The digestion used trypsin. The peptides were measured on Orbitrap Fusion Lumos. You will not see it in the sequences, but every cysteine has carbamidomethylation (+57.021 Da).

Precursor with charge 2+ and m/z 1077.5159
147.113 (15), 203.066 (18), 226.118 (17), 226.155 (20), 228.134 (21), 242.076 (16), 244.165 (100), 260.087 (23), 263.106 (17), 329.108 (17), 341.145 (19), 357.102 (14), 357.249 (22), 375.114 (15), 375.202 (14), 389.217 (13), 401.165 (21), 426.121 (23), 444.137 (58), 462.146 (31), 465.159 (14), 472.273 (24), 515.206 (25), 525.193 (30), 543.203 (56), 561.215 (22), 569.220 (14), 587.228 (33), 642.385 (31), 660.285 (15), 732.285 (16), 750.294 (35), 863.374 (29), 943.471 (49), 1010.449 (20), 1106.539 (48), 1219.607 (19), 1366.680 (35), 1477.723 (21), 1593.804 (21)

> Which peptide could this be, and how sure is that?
{"DSDGSVVQFLYGEDGLDIPK": "95%"}

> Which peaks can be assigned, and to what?
147.113,y(1)
203.066,b(2)
226.155,y(2)-H2O
228.134,int. VQ
242.076,int. SDG-H2O
244.165,y(2)
260.087,int. SDG
357.102,b(4)-H2O
357.249,y(3)
375.114,b(4)
375.202,int. VQF
389.217,int. QFL
401.165,int. DGLD
444.137,b(5)-H2O
462.146,b(5)
465.159,int. YGED
472.273,y(4)
543.203,b(6)-H2O
561.215,b(6)
642.385,y(6)
660.285,b(7)
943.471,y(9)
1106.539,y(10)
1219.607,y(11)
1366.680,y(12)
1477.723,y(13)-NH3
1593.804,y(14)

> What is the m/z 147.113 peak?
What appears at m/z 147.113 is y(1), namely the last residue (K), charge 1+.

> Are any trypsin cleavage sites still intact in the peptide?
None present.